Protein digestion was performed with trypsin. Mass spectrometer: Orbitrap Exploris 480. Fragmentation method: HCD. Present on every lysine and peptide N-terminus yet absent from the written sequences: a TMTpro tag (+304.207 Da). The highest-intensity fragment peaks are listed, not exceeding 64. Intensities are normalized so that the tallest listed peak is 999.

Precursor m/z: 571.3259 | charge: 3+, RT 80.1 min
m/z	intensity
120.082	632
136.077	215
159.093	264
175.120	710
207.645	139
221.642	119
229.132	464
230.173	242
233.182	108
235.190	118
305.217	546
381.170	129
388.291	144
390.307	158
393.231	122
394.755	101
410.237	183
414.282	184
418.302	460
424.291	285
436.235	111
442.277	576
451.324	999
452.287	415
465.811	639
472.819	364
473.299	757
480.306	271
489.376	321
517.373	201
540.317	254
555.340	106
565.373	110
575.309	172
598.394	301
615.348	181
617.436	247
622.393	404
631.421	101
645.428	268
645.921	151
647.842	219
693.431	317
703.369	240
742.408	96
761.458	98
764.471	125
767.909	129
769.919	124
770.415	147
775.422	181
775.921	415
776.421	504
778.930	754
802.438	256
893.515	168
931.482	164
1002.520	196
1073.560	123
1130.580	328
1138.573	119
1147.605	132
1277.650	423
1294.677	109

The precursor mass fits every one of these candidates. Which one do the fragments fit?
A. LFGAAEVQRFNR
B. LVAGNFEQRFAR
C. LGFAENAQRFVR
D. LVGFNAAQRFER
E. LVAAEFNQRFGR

A, peptide LFGAAEVQRFNR.

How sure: confident
Labelled peaks:
- 175.120: y_1
- 120.082: immonium F
- 305.217: cleaved tag
- 418.302: b_1
- 1277.650: y_11-NH3
- 622.393: b_3
- 1130.580: y_10-NH3
- 693.431: b_4
- 802.438: y_6-NH3
- 703.369: y_5-NH3
- 647.842: y_11(2+)
- 1002.520: y_8-NH3
- 410.237: y_6(2+)
- 575.309: y_4-NH3
- 893.515: b_6
- 931.482: y_7-NH3
- 390.307: a_1
- 1147.605: y_10
- 764.471: b_5
- 1073.560: y_9-NH3
- 436.235: y_3
- 565.373: b_2
- 1294.677: y_11